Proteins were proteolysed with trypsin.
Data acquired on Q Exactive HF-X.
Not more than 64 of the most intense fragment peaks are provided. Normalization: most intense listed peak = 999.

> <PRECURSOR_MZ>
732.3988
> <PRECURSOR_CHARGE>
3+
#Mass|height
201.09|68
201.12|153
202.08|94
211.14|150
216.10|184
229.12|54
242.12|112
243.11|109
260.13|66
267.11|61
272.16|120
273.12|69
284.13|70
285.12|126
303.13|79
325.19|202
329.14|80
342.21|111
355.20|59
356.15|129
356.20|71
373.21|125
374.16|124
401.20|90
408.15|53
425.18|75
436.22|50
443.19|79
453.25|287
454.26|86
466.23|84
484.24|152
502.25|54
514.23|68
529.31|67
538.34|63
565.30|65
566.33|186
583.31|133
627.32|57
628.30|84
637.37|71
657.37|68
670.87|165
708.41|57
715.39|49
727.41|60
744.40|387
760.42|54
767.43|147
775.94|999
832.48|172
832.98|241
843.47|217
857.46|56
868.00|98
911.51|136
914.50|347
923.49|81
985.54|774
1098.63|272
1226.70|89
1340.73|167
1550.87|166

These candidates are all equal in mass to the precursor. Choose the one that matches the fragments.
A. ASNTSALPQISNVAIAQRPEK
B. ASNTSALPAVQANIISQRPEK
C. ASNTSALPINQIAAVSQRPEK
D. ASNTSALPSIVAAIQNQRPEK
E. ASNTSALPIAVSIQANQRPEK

C fits best. Match counts for b and y ions: 11 for A, 12 for B, 18 for C, 11 for D and 13 for E.

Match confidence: very high
Fragment annotation:
int. NT 216.10
int. NQ 243.11
int. SAL 272.16
b3 273.12
int. SNT-H2O 285.12
int. SNT 303.13
int. PIN 325.19
y3-H2O 355.20
y3 373.21
b5-H2O 443.19
int. PINQ 453.25
b6-H2O 514.23
y4 529.31
int. PINQI 566.33
b7-NH3 628.30
int. PINQIA 637.37
y5 657.37
y12^2+ 670.87
y13^2+ 727.41
y6 744.40
y14-NH3^2+ 767.43
y14^2+ 775.94
y15^2+ 832.48
y15^2+ isotope 832.98
y7 843.47
y16^2+ 868.00
y17^2+ 911.51
y8 914.50
y9 985.54
y10 1098.63
y11 1226.70
y12 1340.73
y14 1550.87